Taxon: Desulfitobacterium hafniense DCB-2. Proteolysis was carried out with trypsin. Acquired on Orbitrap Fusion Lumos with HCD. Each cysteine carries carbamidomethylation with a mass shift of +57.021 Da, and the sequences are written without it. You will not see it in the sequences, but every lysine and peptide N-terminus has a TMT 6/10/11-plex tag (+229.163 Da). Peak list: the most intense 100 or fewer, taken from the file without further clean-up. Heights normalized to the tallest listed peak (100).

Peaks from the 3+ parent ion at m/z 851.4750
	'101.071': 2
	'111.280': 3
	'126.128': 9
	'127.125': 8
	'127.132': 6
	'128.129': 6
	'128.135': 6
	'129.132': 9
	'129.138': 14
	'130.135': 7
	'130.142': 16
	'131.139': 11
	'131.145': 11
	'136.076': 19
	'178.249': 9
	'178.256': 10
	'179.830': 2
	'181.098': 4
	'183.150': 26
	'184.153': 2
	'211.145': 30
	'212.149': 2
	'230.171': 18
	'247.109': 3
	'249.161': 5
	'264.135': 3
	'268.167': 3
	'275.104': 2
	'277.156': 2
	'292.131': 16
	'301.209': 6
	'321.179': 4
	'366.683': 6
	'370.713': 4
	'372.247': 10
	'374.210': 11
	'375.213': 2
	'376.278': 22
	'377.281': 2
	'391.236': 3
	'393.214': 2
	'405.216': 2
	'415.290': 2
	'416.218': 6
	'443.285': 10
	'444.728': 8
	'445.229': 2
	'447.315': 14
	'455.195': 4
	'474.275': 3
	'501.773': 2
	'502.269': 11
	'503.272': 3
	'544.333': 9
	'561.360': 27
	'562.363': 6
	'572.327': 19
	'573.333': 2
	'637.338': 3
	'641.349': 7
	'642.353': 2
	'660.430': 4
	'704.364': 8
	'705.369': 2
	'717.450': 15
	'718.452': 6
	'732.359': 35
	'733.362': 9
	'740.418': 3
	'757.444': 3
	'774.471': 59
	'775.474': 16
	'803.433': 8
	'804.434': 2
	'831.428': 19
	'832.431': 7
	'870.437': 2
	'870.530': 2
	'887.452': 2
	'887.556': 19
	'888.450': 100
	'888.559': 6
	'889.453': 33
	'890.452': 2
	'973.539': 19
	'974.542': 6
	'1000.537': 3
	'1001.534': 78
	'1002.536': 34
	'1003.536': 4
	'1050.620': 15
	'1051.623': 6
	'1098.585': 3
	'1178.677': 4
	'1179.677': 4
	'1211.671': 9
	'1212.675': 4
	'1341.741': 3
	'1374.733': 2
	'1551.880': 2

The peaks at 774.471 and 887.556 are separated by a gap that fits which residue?
The step is 113.085; leucine or isoleucine (L/I) has residue mass 113.084 and matches it.

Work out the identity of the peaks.
376.278 y1 +K, 447.315 y2 +A, 561.360 y3 +N, 660.430 y4 +V, 717.450 y5 +G, 774.471 y6 +G, 887.556 y7 +L, 1050.620 y8 +Y, 1178.677 y9 +Q, 1341.741 y10 +Y, 1551.880 y12 +PL, 301.209 b1 +A, 372.247 b2 +A, 443.285 b3 +A, 572.327 b4 +E, 732.359 b5 +C, 831.428 b6 +V, 888.450 b7 +G, 1001.534 b8 +L, 1098.585 b9 +P, 1211.671 b10 +L, 1374.733 b11 +Y, 544.333 y3-NH3, 757.444 y6-NH3, 870.530 y7-NH3, 870.437 b7-H2O, 415.290 a3, 704.364 a5, 803.433 a6, 973.539 a8, 183.150 internal LP-CO, 211.145 internal LP, 249.161 internal LY-CO, 264.135 internal YQ-CO, 268.167 internal GLP, 277.156 internal LY, 292.131 internal YQ, 374.210 internal PLY, 405.216 internal LYQ, 455.195 internal YQY, 502.269 internal PLYQ, 101.071 imm. Q, 136.076 imm. Y, 230.171 whole tag, 126.128 reporter, 127.125 reporter, 127.132 reporter, 128.129 reporter, 128.135 reporter, 129.132 reporter, 129.138 reporter, 130.135 reporter, 130.142 reporter, 131.139 reporter, 131.145 reporter, 184.153 internal LP-CO isotope, 212.149 internal LP isotope, 375.213 internal PLY isotope, 377.281 y1 isotope, 503.272 internal PLYQ isotope, 562.363 y3 isotope, 573.333 b4 isotope, 705.369 a5 isotope, 718.452 y5 isotope, 733.362 b5 isotope, 775.474 y6 isotope, 804.434 a6 isotope, 832.431 b6 isotope, 888.559 y7 isotope, 889.453 b7 isotope, 890.452 b7 2nd isotope, 974.542 a8 isotope, 1002.536 b8 isotope, 1003.536 b8 2nd isotope, 1051.623 y8 isotope, 1179.677 y9 isotope, 1212.675 b10 isotope

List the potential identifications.
AAAECVGLPLYQYLGGVNAK
Confidence: 0.99
Alternative assignments: n/a

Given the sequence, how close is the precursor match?
The deviation from the calculated m/z of 851.4698 is +6.2 ppm.

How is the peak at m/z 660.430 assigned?
Assignment for m/z 660.430: y4, i.e. the last 4 residues (VNAK), charge 1+.